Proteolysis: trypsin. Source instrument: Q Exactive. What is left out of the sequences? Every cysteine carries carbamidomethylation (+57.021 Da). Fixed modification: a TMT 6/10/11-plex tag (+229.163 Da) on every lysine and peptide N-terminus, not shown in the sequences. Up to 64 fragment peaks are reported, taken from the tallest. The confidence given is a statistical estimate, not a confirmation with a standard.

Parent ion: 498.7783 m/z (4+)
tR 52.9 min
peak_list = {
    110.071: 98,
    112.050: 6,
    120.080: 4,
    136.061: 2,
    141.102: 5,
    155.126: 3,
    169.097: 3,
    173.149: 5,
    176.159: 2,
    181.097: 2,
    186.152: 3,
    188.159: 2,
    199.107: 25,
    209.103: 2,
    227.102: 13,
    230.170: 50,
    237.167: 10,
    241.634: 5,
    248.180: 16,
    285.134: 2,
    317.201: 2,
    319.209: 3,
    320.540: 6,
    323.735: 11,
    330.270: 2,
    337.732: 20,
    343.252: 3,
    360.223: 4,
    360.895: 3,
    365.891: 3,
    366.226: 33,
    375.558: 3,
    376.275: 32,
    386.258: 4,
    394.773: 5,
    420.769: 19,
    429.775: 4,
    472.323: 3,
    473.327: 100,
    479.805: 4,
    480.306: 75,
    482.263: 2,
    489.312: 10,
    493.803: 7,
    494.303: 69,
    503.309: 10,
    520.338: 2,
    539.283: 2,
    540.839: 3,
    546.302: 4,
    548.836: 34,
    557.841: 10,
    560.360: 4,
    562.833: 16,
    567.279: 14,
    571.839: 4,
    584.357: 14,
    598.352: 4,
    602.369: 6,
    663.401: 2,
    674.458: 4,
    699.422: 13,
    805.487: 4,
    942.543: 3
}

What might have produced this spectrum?
SKPS[Phospho]FHAPEPK [99%]

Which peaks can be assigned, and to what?
* 376.275 = y1
* 473.327 = y2
* 237.167 = y2++
* 602.369 = y3
* 699.422 = y4
* 317.201 = b1
* 674.458 = b2
* 337.732 = b2++
* 386.258 = b3++
* 584.357 = y3-H2O
* 420.769 = b4-H3PO4++
* 494.303 = b5-H3PO4++
* 562.833 = b6-H3PO4++
* 598.352 = b7-H3PO4++
* 141.102 = int AP-CO
* 169.097 = int AP
* 199.107 = int PE-CO
* 209.103 = int HA
* 227.102 = int PE
* 285.134 = int FH
* 110.071 = imm(H)
* 120.080 = imm(F)
* 230.170 = intact tag

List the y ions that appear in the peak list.
y1, y2, y3 and y4.